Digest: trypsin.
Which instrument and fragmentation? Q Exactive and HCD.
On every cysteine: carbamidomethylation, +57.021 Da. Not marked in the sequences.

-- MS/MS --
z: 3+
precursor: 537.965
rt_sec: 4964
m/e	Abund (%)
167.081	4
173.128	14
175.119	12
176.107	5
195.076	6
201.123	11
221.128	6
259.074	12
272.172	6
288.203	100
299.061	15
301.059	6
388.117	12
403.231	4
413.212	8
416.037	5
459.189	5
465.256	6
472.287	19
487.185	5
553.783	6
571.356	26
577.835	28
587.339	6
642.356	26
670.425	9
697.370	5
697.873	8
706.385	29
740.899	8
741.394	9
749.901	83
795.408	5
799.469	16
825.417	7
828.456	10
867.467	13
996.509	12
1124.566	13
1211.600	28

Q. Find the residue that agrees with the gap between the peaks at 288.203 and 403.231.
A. Peak-to-peak difference 115.028; matches aspartate (D), residue mass 115.027.

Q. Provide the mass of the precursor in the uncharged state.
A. Using (m/z − 1.00728) × 3, the mass is 1610.873 Da.

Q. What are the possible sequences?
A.
* ISQEGLRPTGGLDIR [secure]

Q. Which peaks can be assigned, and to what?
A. a2 at 173.128, y1 at 175.119, b2 at 201.123, y2 at 288.203, y3 at 403.231, y11++ at 577.835, y12++ at 642.356, y13-NH3++ at 697.873, y13++ at 706.385, y14-H2O++ at 740.899, y14-NH3++ at 741.394, y14++ at 749.901, y8 at 828.456

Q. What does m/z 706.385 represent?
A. What appears at m/z 706.385 is y13++, namely the last 13 residues (QEGLRPTGGLDIR), charge 2+.

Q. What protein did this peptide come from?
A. ATPase dynein-related AAA domain-containing protein (aq_2011, O67811), residues 125 to 139.